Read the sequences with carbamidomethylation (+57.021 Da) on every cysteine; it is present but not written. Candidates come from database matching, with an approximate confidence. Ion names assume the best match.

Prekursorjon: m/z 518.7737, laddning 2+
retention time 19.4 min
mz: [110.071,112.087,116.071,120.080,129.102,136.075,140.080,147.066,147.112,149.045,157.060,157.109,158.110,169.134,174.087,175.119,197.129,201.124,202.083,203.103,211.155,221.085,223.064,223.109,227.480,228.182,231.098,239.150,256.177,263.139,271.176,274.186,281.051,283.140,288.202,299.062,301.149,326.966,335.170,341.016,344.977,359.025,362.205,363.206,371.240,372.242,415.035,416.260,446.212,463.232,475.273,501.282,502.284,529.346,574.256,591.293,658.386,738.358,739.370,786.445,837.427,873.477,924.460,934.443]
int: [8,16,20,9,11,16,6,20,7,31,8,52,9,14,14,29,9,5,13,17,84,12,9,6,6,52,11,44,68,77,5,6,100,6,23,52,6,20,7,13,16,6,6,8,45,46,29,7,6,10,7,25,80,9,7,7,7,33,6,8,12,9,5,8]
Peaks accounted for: 175.119 = y1 | 274.186 = y2 | 416.260 = y4 | 529.346 = y5 | 658.386 = y6 | 786.445 = y7 | 873.477 = y8 | 157.109 = y1-H2O | 256.177 = y2-H2O | 223.109 = a2 | 112.087 = immonium R-NH3 | 136.075 = immonium Y | 158.110 = y1-H2O iso1
Top candidate: YSQELAAVR 90%
Precursor mass error: -2.0 ppm; Share of listed intensity explained: 18%; Backbone bonds with an ion: 7 of 8; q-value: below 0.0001; Source protein: Nuclear mitotic apparatus protein 1 (NUMA1, A0ABI0P0E9); Residues: 1475-1483; Protein's organism: Bos taurus
Probable second peptide in the scan: NSVFQQGMK/2 at m/z 519.75, with 147.112 = y1 | 202.083 = b2 | 301.149 = b3 | 463.232 = y4 | 591.293 = y5 | 738.358 = y6 | 837.427 = y7 | 924.460 = y8

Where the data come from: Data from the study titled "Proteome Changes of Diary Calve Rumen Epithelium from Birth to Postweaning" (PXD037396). The specimen is from Bos taurus. Recorded for this sample: strain: Holstein; material: rumen epithelium. Digestion protease: trypsin. Instrument: Q Exactive HF; fragmentation: HCD.